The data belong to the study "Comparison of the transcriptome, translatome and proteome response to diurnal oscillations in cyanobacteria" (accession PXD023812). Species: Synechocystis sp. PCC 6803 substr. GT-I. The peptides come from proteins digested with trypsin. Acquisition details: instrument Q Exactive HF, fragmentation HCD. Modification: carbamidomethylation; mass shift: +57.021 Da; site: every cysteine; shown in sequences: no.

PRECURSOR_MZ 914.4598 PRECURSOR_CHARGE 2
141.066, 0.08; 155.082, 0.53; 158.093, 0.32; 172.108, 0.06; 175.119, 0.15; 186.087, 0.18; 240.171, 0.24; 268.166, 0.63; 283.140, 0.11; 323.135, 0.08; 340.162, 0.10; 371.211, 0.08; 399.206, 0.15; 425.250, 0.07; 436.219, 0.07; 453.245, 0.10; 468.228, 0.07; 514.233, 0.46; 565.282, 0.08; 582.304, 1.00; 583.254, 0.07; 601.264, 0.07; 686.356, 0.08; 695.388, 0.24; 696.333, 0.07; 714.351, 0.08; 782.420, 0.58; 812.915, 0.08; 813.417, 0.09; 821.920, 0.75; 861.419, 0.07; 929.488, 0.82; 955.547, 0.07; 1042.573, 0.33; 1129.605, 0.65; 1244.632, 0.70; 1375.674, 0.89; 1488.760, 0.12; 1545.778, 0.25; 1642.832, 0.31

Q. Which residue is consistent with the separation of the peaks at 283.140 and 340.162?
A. Taking the difference yields 57.022, in agreement with glycine (G), residue mass 57.021.

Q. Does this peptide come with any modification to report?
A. No modification to report.

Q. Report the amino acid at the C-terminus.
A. Arginine (R).

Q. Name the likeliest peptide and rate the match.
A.
- NAPGIMDSLFSLPFYR: 99%

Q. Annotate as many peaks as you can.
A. 582.304 is y4, 1375.674 is y11, 929.488 is y7, 821.920 is y14(2+), 1244.632 is y10, 1129.605 is y9, 268.166 is int(PGI), 782.420 is y6, 155.082 is int(PG), 514.233 is int(PGIMD), 1042.573 is y8, 158.093 is a2, 1642.832 is y14, 1545.778 is y13, 695.388 is y5, 186.087 is b2, 399.206 is int(PGIM), 175.119 is y1, 1488.760 is y12, 283.140 is b3, 453.245 is b5, 340.162 is b4, 813.417 is y14-H2O(2+)+i, 323.135 is b4-NH3, 565.282 is y4-NH3, 812.915 is y14-H2O(2+), 425.250 is a5, 601.264 is int(PGIMDS), 436.219 is b5-NH3, 468.228 is y3-NH3

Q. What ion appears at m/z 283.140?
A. m/z 283.140: b3, the first 3 residues (NAP), charge 1+.

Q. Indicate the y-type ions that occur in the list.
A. y1, y4, y5, y6, y7, y8, y9, y10, y11, y12, y13 and y14.